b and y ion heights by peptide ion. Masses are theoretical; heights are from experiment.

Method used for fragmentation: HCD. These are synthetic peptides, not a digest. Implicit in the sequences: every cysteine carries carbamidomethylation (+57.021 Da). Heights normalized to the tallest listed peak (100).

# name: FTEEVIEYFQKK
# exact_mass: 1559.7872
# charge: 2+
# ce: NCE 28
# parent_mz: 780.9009
147.113 8 "y1";
249.123 29 "b2";
275.208 12 "y2";
378.166 12 "b3";
403.266 12 "y3";
507.209 46 "b4";
550.335 21 "y4";
592.322 12 "y9 2+";
606.277 29 "b5";
656.843 50 "y10 2+";
707.367 42 "y11 2+";
713.398 38 "y5";
719.361 8 "b6";
842.441 62 "y6";
848.404 8 "b7";
955.525 100 "y7";
1011.467 4 "b8";
1054.593 46 "y8";
1183.636 33 "y9";
1312.678 33 "y10"

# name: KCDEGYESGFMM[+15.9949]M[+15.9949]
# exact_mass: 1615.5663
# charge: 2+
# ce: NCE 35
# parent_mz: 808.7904
166.053 100 "y1";
289.133 8 "b2";
313.089 69 "y2";
404.160 12 "b3";
441.669 1 "b7 2+";
444.129 33 "y3";
513.695 1 "b9 2+";
533.202 7 "b4";
587.229 2 "b10 2+";
590.224 4 "b5";
591.198 5 "y4";
648.219 3 "y5";
753.287 12 "b6";
882.330 11 "b7";
969.362 5 "b8";
1026.383 14 "b9";
1173.452 17 "b10";
1304.492 5 "b11"

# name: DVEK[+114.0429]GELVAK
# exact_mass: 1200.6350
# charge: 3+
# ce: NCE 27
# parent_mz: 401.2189
147.113 53 "y1";
215.103 51 "b2";
215.655 6 "y4 2+";
218.150 69 "y2";
317.218 36 "y3";
344.145 4 "b3";
429.756 24 "y7 2+";
430.302 29 "y4";
494.277 15 "y8 2+";
543.811 22 "y9 2+";
559.345 14 "y5";
616.366 100 "y6"

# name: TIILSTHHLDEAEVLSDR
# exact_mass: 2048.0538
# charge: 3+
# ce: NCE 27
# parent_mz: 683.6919
175.119 5 "y1";
215.139 38 "b2";
328.223 12 "b3";
377.178 5 "y3";
441.307 1 "b4";
490.262 8 "y4";
508.798 1 "b9 2+";
566.311 4 "b10 2+";
589.330 7 "y5";
630.833 3 "b11 2+";
642.315 5 "y11 2+";
666.351 7 "b12 2+";
710.844 6 "y12 2+";
718.373 5 "y6";
730.873 8 "b13 2+";
761.368 6 "y13 2+";
780.407 4 "b14 2+";
789.410 4 "y7";
804.884 37 "y14 2+";
861.426 55 "y15 2+";
917.968 98 "y16 2+";
918.453 100 "y8";
937.978 1 "b17 2+";
1033.480 7 "y9";
1146.564 4 "y10";
1283.623 4 "y11"

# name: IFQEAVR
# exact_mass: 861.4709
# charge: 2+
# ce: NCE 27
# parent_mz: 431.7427
175.119 14 "y1";
261.160 16 "b2";
274.187 3 "y2";
301.666 4 "y5 2+";
345.224 10 "y3";
375.201 9 "y6 2+";
389.218 3 "b3";
474.267 32 "y4";
602.326 100 "y5";
749.394 50 "y6"

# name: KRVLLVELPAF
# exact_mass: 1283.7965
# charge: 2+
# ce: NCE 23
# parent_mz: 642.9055
166.086 3 "y1";
237.123 2 "y2";
334.176 100 "y3";
419.779 2 "b7 2+";
447.260 9 "y4";
476.321 13 "b8 2+";
497.356 2 "b4";
524.847 16 "b9 2+";
560.366 47 "b10 2+";
576.303 2 "y5";
610.440 4 "b5";
675.371 1 "y6";
709.508 8 "b6";
838.551 9 "b7";
951.635 61 "b8";
1119.725 2 "b10"

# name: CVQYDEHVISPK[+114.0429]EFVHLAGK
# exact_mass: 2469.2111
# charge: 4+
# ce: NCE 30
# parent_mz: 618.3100
147.113 19 "y1";
204.134 21 "y2";
260.106 43 "b2";
263.161 6 "y5 2+";
275.171 20 "y3";
388.165 15 "b3";
388.255 13 "y4";
466.682 20 "b7 2+";
516.216 15 "b8 2+";
525.314 27 "y5";
571.819 6 "y9 2+";
602.328 18 "y15 3+";
620.346 100 "y10 2+";
624.383 13 "y6";
640.671 11 "y16 3+";
663.862 66 "y11 2+";
695.025 42 "y17 3+";
720.404 27 "y12 2+";
732.690 47 "b17 3+";
737.711 25 "y18 3+";
769.938 14 "y13 2+";
771.451 24 "y7";
838.468 10 "y14 2+";
900.494 28 "y8";
960.502 17 "y16 2+";
1239.684 8 "y10"

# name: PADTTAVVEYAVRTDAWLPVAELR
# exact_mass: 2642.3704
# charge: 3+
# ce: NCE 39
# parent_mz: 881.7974
169.097 47 "b2";
175.119 57 "y1";
284.124 100 "b3";
288.203 73 "y2";
294.179 2 "y5 2+";
385.172 17 "b4";
417.246 4 "y3";
486.219 5 "b5";
488.283 6 "y4";
492.287 6 "y8 2+";
557.257 10 "b6";
656.325 4 "b7";
684.404 43 "y6";
713.894 3 "y12 2+";
763.428 4 "y13 2+";
797.488 14 "y7";
798.946 3 "y14 2+";
880.478 24 "y15 2+";
944.999 12 "y16 2+";
983.567 11 "y8";
994.534 30 "y17 2+";
1044.068 20 "y18 2+";
1054.604 53 "y9";
1079.586 23 "y19 2+";
1130.110 14 "y20 2+";
1169.631 8 "y10";
1180.634 16 "y21 2+";
1238.148 15 "y22 2+";
1270.679 13 "y11";
1273.666 17 "y23 2+";
1474.754 4 "b14"

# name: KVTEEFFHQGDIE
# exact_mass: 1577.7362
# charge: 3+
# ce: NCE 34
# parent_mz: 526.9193
148.060 100 "y1";
228.171 8 "b2";
261.145 9 "y2";
329.218 2 "b3";
458.261 3 "b4";
509.753 4 "b8 2+";
573.783 6 "b9 2+";
587.304 4 "b5";
602.293 4 "b10 2+";
659.807 60 "b11 2+";
716.349 2 "b12 2+";
734.372 2 "b6";
881.440 3 "b7";
1018.499 4 "b8"